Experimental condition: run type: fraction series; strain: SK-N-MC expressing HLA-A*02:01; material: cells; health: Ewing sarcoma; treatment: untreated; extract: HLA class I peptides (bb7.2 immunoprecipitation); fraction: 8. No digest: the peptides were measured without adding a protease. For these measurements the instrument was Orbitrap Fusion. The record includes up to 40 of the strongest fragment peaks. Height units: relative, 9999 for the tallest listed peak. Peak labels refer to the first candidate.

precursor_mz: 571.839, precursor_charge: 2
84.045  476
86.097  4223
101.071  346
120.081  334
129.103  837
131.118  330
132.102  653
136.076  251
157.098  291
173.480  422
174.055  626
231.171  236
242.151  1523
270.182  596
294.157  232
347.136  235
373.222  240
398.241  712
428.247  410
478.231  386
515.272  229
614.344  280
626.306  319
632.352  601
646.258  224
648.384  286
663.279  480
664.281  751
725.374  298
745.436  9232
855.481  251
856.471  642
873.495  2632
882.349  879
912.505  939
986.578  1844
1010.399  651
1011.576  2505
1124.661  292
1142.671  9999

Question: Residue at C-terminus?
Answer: Leucine or isoleucine, L/I.

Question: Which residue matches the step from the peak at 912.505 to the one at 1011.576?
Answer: The separation is 99.071, consistent with valine (V) at residue mass 99.068.

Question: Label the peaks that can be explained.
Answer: 132.102 y1 +L; 231.171 y2 +V; 648.384 y6; 745.436 y7 +P; 373.222 y7++; 873.495 y8 +Q; 986.578 y9 +I; 157.098 b2 +GV; 270.182 b3 +I; 398.241 b4 +Q; 912.505 b9; 1011.576 b10 +V; 856.471 y8-NH3; 129.103 a2; 1142.671 p; 242.151 int(IQ); 515.272 int(PGRGF); 614.344 int(PGRGFV); 84.045 imm Q-NH3; 86.097 imm L/I; 101.071 imm Q; 120.081 imm F

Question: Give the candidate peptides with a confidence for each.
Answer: GVIQPGRGFVL
Posterior probability: 99%

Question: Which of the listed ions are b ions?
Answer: b2, b3, b4, b9 and b10.

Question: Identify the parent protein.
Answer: DNA-directed RNA polymerase II subunit RPB7 (POLR2G, P62487), residues 57 to 67.

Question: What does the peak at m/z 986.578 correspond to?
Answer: The signal at m/z 986.578 corresponds to y9, namely the last 9 residues (IQPGRGFVL), charge 1+.

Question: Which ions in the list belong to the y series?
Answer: y1, y2, y6, y7, y8 and y9.